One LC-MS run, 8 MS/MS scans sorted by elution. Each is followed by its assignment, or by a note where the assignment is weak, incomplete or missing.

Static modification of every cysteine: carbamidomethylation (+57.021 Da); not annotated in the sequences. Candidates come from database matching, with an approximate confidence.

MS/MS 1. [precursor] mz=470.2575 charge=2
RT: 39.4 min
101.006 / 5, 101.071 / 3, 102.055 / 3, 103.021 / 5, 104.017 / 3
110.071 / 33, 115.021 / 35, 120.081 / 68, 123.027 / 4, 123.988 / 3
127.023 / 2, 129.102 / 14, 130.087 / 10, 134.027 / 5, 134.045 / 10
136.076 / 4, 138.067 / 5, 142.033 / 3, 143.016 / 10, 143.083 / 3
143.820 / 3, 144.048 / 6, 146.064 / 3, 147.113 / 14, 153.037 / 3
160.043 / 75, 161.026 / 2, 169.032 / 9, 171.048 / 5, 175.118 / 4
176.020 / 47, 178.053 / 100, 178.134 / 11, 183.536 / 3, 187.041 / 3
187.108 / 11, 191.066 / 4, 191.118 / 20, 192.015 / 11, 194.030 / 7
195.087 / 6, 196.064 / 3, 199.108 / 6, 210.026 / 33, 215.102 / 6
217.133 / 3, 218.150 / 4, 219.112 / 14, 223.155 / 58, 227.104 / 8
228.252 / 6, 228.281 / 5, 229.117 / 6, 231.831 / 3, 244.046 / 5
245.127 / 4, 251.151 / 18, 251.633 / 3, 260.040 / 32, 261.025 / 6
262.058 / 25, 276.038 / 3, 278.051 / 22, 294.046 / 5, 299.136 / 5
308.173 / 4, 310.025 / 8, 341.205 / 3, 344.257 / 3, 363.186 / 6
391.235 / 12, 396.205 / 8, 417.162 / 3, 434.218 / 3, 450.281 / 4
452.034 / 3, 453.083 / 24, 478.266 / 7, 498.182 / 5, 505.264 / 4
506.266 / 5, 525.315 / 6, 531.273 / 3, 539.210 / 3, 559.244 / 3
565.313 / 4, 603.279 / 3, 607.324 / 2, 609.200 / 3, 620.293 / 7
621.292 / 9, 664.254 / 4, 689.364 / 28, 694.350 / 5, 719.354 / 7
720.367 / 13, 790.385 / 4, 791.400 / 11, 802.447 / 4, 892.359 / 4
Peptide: HIPNSPFK
Certainty: favoured
Peaks accounted for: 110.07 imm(H), 120.08 imm(F), 129.10 y1-H2O, 130.09 y1-NH3, 147.11 y1, 223.16 a2, 251.15 b2, 299.14 PNS internal, 391.24 y3, 478.27 y4, 531.27 b5-H2O, 689.36 y6, 802.45 y7
Probably mixed in: FAVDAATDK, 2+, precursor 469.24. Ions: 219.11 b2, 363.19 y3, 505.26 y5, 620.29 y6, 719.35 y7

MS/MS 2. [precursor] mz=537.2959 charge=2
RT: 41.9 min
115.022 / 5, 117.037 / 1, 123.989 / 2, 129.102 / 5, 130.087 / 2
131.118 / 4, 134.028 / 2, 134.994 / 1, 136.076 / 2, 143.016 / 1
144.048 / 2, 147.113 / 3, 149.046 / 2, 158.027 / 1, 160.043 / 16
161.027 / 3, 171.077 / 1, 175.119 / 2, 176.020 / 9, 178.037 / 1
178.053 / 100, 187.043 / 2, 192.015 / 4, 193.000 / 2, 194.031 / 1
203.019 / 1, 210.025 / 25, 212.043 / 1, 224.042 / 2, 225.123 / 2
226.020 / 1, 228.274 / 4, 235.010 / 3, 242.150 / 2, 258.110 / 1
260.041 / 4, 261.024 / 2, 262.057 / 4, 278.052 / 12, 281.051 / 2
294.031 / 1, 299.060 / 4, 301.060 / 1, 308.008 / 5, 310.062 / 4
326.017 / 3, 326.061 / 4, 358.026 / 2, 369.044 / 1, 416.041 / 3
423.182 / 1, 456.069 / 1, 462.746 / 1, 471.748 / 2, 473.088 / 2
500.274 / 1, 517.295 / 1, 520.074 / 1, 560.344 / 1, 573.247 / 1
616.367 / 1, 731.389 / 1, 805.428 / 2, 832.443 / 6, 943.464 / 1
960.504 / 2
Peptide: IQTDVQEIK
Certainty: probable
Precursor error: +0.8 ppm
Peaks accounted for: 129.10 y1-H2O, 130.09 y1-NH3, 147.11 y1, 225.12 b2-NH3, 242.15 b2, 471.75 y8-H2O++, 500.27 y4-NH3, 517.30 y4, 616.37 y5, 731.39 y6, 832.44 y7, 943.46 y8-NH3, 960.50 y8

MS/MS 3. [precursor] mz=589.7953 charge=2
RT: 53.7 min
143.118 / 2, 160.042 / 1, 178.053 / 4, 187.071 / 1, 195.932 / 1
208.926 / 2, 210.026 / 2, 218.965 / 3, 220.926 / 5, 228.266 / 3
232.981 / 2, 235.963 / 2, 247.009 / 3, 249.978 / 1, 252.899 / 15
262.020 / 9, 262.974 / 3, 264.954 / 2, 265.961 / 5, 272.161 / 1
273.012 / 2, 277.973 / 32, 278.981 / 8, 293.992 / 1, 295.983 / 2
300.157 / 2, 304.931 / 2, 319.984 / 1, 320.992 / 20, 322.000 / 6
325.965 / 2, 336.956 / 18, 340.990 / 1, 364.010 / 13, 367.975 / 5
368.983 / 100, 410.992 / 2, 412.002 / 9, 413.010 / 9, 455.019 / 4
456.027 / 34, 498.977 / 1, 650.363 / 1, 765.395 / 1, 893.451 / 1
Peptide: GEVQDFNTLR
Certainty: favoured
Peaks accounted for: 187.07 b2, 650.36 y5, 765.40 y6, 893.45 y7

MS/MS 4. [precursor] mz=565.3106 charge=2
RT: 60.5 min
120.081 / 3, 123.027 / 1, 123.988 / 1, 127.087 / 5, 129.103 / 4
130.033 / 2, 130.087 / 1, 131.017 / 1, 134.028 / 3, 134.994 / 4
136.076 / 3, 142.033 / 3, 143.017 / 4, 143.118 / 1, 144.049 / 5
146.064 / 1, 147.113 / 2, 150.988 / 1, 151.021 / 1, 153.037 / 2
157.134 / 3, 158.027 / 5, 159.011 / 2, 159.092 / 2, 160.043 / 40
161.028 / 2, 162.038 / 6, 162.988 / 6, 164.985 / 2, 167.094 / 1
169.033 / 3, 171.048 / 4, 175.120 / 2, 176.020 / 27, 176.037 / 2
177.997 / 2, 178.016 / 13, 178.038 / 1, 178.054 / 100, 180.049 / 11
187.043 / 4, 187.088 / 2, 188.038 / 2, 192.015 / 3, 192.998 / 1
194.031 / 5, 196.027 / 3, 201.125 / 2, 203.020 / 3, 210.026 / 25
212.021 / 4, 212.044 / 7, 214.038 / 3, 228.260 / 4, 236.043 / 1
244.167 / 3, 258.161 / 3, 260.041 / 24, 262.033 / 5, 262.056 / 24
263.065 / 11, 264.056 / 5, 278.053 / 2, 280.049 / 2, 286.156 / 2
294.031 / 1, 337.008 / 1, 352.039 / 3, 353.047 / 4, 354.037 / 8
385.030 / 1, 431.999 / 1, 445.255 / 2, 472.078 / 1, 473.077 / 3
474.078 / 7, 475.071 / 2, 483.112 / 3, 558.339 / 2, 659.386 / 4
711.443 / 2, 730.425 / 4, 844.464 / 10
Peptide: VWNATIVGNR
Certainty: favoured
Peaks accounted for: 159.09 imm(W), 175.12 y1, 258.16 a2, 286.16 b2, 445.26 y4, 558.34 y5, 659.39 y6, 730.43 y7, 844.46 y8

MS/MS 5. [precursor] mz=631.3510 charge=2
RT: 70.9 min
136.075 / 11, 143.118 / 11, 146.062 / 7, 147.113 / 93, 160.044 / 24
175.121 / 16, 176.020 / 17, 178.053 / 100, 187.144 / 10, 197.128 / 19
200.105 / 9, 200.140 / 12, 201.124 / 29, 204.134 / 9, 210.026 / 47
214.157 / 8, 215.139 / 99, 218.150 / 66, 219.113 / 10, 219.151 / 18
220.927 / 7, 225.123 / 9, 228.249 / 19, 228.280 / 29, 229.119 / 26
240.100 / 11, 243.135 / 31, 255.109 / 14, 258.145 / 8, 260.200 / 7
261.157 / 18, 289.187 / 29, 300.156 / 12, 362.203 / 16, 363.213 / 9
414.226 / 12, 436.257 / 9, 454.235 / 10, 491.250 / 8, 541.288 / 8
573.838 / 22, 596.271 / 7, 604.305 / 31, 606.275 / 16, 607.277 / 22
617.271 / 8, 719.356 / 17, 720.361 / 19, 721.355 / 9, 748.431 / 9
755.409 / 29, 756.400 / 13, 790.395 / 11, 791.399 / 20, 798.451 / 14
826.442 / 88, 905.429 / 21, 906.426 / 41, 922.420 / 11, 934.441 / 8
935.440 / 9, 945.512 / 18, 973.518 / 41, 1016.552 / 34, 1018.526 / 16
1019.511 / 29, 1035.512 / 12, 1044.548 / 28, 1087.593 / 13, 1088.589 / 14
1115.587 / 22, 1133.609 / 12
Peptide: DRIEGLAAFAAK
Certainty: probable
Precursor error: +3.8 ppm
Peaks accounted for: 147.11 y1, 200.14 y2-H2O, 201.12 y2-NH3, 218.15 y2, 219.15 y2 isotope, 255.11 b2-NH3, 289.19 y3, 300.16 IEG internal, 436.26 y4, 573.84 y11++, 748.43 y8, 755.41 b7, 798.45 a8, 826.44 b8, 945.51 a9, 973.52 b9, 1016.55 a10, 1044.55 b10, 1087.59 a11, 1088.59 a11 isotope, 1115.59 b11

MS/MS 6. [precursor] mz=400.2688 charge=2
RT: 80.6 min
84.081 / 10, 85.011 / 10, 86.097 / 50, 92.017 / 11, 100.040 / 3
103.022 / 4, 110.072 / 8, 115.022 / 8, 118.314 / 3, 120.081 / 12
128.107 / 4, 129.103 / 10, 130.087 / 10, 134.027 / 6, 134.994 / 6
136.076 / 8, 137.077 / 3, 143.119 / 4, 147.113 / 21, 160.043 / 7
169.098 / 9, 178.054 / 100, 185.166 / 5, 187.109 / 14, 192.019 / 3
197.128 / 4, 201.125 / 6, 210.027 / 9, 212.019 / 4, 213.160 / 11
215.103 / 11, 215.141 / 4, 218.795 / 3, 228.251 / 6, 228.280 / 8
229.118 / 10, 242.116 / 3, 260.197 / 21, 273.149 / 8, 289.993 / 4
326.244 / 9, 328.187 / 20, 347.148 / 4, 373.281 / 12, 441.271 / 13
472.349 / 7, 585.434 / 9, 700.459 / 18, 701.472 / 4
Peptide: VDLVILK
Certainty: probable
Precursor error: +1.9 ppm
Peaks accounted for: 84.08 imm(K-NH3), 86.10 imm(L/I), 129.10 y1-H2O, 130.09 y1-NH3, 147.11 y1, 187.11 a2, 215.10 b2, 260.20 y2, 326.24 LVI internal, 328.19 b3, 373.28 y3, 441.27 DLVI internal, 472.35 y4, 585.43 y5, 700.46 y6

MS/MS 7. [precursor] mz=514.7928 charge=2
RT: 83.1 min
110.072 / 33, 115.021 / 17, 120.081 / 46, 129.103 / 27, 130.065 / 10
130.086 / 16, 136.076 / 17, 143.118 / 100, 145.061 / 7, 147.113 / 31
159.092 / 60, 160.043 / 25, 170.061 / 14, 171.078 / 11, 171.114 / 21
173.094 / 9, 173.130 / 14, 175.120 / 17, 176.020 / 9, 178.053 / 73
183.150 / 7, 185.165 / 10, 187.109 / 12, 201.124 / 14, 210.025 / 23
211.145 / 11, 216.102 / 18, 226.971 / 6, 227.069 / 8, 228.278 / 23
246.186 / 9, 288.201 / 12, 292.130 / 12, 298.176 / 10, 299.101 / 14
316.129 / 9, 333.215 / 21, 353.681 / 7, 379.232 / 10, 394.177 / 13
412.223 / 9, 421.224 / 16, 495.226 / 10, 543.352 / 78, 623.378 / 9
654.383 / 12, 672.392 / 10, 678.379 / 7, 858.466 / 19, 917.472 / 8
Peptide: GIWEPLSVK
Certainty: probable
Precursor error: +0.8 ppm
Peaks accounted for: 129.10 y1-H2O, 130.09 y1-NH3, 143.12 a2, 147.11 y1, 159.09 imm(W), 171.11 b2, 298.18 PLS internal, 333.22 y3, 421.22 y7-NH3++, 543.35 y5, 654.38 y6-H2O, 672.39 y6, 858.47 y7

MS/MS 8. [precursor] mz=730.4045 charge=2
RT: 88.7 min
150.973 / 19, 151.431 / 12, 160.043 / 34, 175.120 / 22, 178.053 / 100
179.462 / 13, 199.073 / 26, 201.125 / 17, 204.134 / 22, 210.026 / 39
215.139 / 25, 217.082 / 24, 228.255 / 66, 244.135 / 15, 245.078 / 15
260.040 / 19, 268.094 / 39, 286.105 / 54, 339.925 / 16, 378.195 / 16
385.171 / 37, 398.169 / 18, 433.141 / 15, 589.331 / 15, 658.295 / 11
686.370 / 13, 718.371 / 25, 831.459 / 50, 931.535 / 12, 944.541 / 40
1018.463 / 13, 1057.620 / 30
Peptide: DTSVLLIEANTVGK
Certainty: secure
Precursor error: +1.0 ppm
Peaks accounted for: 199.07 b2-H2O, 204.13 y2, 217.08 b2, 286.11 b3-H2O, 385.17 b4-H2O, 589.33 y6, 718.37 y7, 831.46 y8, 944.54 y9, 1057.62 y10

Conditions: Species sampled: Temnothorax nylanderi. The study asks how the cestode Anomotaenia brevis changes its ant intermediate host Temnothorax nylanderi, which lives longer and changes behaviour and colour when infected. Haemolymph proteomes of infected ants and uninfected ants were compared to find parasite-secreted proteins and shifts in host proteins. Peptides were produced with trypsin as the protease. Peptides were fragmented with HCD and the spectra were recorded on Q Exactive HF.